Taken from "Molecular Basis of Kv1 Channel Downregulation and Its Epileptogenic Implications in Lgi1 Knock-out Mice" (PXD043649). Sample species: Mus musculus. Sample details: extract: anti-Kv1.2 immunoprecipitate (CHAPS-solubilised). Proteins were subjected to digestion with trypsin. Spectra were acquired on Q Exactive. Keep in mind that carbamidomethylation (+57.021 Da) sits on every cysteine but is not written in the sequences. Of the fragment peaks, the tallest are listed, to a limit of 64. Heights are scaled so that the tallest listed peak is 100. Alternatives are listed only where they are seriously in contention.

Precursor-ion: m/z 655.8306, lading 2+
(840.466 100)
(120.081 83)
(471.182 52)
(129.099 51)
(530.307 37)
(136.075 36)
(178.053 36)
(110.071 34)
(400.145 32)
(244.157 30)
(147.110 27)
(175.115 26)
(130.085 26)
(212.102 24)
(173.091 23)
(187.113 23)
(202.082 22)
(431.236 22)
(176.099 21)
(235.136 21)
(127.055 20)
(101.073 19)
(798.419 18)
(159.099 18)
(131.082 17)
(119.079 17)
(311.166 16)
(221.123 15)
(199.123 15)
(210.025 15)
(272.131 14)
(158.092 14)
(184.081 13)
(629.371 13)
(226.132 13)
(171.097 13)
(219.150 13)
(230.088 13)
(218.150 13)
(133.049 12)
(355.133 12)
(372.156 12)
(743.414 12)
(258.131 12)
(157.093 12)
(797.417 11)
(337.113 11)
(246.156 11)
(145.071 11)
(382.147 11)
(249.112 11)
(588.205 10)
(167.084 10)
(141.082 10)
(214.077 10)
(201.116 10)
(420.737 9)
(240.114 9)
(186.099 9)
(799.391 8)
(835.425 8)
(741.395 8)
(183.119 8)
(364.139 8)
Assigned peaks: {"y(2)": 246.16, "y(4)": 431.24, "y(5)": 530.31, "y(6)": 629.37, "y(7)": 743.41, "y(8)": 840.47, "y(8)^2+": 420.74, "b(4)": 400.15, "b(5)": 471.18, "y(1)-NH3": 158.09}
Shortlist:
1) [Gln->pyro-Glu]-QSSNAPNVVNAAR - secure
Chemical formula: C53H87N19O20; Calculated monoisotopic mass: 1309.6375 Da; Explained intensity: 24%; Species: Mus musculus; Precursor neutral mass: 1309.647 Da